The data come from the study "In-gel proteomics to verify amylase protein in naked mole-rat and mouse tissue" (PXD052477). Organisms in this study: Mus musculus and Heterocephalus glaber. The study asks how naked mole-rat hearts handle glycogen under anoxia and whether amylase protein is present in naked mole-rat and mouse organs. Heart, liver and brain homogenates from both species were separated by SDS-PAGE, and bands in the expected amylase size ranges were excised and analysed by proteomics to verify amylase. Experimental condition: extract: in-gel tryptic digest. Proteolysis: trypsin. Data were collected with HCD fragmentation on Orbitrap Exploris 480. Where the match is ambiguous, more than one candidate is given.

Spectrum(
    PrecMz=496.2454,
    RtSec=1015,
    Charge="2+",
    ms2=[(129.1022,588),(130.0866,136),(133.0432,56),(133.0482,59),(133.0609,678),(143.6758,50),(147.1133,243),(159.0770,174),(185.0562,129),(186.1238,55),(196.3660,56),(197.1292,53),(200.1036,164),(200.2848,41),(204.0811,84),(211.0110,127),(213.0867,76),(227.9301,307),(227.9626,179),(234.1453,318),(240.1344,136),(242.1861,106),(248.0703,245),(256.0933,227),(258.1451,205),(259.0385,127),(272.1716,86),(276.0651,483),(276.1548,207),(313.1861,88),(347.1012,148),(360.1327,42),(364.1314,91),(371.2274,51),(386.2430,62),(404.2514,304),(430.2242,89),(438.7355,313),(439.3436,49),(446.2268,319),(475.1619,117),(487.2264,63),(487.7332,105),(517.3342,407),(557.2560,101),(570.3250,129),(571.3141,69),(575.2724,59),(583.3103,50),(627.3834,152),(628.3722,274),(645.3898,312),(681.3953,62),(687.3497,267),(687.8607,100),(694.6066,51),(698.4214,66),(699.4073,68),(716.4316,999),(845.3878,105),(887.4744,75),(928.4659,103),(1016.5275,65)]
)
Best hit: DC[+57.0215]AQLKEK
Match probability: 90%
Also possible: -
Mods: carbamidomethylation on C2; Bonds covered: 7 of 7; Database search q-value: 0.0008; Protein: 2',3'-cyclic-nucleotide 3'-phosphodiesterase (Cnp, P16330); Residues: 156-163; Taxon: Mus musculus; Cleavage: one end was not made by the enzyme; Residues the ladder does not order: none
Fragment matches:
147.1133	y1+
276.1548	y2+
404.2514	y3+
517.3342	y4+
645.3898	y5+
716.4316	y6+
438.7355	y7++
276.0651	b2+
347.1012	b3+
475.1619	b4+
845.3878	b7+
129.1022	y1-H2O+
130.0866	y1-NH3+
258.1451	y2-H2O+
386.2430	y3-H2O+
627.3834	y5-H2O+
628.3722	y5-NH3+
698.4214	y6-H2O+
699.4073	y6-NH3+
430.2242	y7-NH3++
248.0703	a2+
487.7332	prec-NH3++
200.1036	AQ internal
242.1861	LK internal
313.1861	AQL internal
360.1327	C[+57.0215]AQ internal
371.2274	LKE internal
133.0432	C(cam) immonium